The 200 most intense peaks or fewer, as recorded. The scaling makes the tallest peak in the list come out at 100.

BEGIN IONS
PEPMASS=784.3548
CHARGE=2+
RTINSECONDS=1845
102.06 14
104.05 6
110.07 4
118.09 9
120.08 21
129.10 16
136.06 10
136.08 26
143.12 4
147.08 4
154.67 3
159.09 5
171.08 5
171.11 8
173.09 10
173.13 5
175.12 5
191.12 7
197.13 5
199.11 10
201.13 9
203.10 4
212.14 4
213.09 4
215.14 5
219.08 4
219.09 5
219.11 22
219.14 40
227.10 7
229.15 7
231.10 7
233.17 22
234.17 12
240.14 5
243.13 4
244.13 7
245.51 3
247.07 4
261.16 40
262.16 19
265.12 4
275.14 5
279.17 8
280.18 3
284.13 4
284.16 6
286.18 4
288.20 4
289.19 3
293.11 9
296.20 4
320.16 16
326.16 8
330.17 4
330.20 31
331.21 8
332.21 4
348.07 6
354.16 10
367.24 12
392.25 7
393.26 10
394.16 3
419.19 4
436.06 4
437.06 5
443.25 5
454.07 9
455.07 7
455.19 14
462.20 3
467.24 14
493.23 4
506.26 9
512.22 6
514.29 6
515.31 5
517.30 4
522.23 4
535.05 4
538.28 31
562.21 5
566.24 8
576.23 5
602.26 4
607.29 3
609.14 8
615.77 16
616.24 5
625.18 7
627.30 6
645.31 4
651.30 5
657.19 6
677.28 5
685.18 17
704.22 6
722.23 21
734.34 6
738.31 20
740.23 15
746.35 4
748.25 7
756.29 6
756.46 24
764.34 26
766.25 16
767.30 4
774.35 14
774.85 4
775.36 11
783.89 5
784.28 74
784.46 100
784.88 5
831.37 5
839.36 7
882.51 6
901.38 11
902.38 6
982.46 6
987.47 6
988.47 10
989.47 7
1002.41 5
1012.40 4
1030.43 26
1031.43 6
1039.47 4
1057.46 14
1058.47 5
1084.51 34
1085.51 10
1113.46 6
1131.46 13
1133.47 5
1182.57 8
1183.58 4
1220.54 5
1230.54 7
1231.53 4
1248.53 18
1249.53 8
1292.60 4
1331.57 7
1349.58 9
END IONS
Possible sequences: {"FATPPMEGPEYETV": 0.99}
Modifications: none
Molecular formula: C71H102N14O24S
Calculated monoisotopic mass: 1566.6912 Da
Precursor error: +2.4 ppm
Explained intensity: 21%
Bond coverage: 9 of 13
Precursor neutral mass: 1566.695 Da
Peptide ends: one end was not made by the enzyme
Order not shown by the fragments: F1-A2, P4-M6, P9-E10
Assigned peaks: 102.06 [E immonium]; 104.05 [M immonium]; 118.09 [y1]; 120.08 [F immonium]; 136.08 [Y immonium]; 191.12 [a2]; 201.13 [y2-H2O]; 219.11 [b2]; 219.14 [y2]; 284.13 [internal EGP]; 320.16 [b3]; 330.17 [y3-H2O]; 394.16 [internal YET]; 493.23 [y4-H2O]; 512.22 [internal PPMEG]; 627.30 [b6-H2O]; 645.31 [b6]; 774.35 [b7]; 831.37 [b8]; 1039.47 [b10-H2O]; 1057.46 [b10]; 1133.47 [y10-H2O]; 1220.54 [b11]; 1230.54 [y11-H2O]; 1231.53 [y11-H2O iso1]; 1248.53 [y11]; 1249.53 [y11 iso1]; 1331.57 [b12-H2O]; 1349.58 [b12]

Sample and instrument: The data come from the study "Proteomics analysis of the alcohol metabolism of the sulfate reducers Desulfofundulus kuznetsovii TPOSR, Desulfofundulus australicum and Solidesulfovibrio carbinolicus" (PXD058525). Sample conditions: organism: Desulfofundulus kuznetsovii; strain: TPOSR; material: cells; genotype: wild type; treatment: electron donor: lactate (control); dose: 20 mM; time: mid-exponential phase; setting: 55 °C. enzyme=trypsin. For these measurements the instrument was Orbitrap Exploris 480 and fragmentation was done by HCD.